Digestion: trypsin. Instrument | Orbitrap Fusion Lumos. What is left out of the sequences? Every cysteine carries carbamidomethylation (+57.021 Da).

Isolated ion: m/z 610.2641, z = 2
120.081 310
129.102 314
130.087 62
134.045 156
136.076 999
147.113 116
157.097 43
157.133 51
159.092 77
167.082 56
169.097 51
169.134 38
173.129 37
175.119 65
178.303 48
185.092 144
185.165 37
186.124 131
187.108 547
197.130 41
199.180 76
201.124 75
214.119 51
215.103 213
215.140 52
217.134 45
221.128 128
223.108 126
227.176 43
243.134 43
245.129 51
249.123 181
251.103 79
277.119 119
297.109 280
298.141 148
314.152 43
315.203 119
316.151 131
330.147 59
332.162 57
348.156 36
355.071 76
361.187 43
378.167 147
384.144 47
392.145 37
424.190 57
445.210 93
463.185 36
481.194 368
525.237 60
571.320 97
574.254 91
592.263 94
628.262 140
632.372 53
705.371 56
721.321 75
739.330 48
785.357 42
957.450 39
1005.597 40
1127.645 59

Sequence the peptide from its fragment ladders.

The precursor's neutral mass is 1218.514 Da, given m/z 610.2641 and charge 2+.

The y series is read from the C-terminus and starts from water plus a proton (19.018):
y1 134.045: +115.027 = D
y2 297.109: +163.064 = Y
y3 384.144: +87.035 = S
y4 481.194: +97.050 = P
y5 628.262: +147.068 = F
Gap between the last y ion and the whole peptide (MH+): 591.26 = a gap (residues unknown)

b ladder as read from the N-terminus, with a proton (1.007) as the base:
b2 215.103: +214.096 = a gap (could be D + V, in either order)
b3 316.151: +101.048 = T
b5 592.263: +276.112 = a gap (could be E + F, in either order)
b6 739.330: +147.067 = F

These steps get as far as [214.096 Da]T[276.112 Da]FPSYD, leaving the gaps open.

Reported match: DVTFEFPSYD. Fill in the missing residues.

DV weighs 214.095, for the gap of 214.096.
FE weighs 276.111, for the gap of 276.112.
The peptide's calculated mass is 1218.508 Da.

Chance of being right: 99%
Fragment annotation: 120.081 immonium F | 134.045 y1 | 136.076 immonium Y | 157.097 int PS-CO | 167.082 int PS-H2O | 173.129 int VT-CO | 185.092 int PS | 187.108 a2 | 201.124 int VT | 215.103 b2 | 217.134 int FP-CO | 221.128 int TF-CO | 223.108 int SY-CO | 245.129 int FP | 249.123 int TF | 251.103 int SY | 277.119 int FE | 297.109 y2 | 298.141 b3-H2O | 314.152 int FPS-H2O | 316.151 b3 | 330.147 int PSY-H2O | 332.162 int FPS | 348.156 int PSY | 378.167 int TFE | 384.144 y3 | 424.190 int FEF | 445.210 b4-H2O | 463.185 y4-H2O | 481.194 y4 | 525.237 int TFEF | 574.254 b5-H2O | 592.263 b5 | 628.262 y5 | 721.321 b6-H2O | 739.330 b6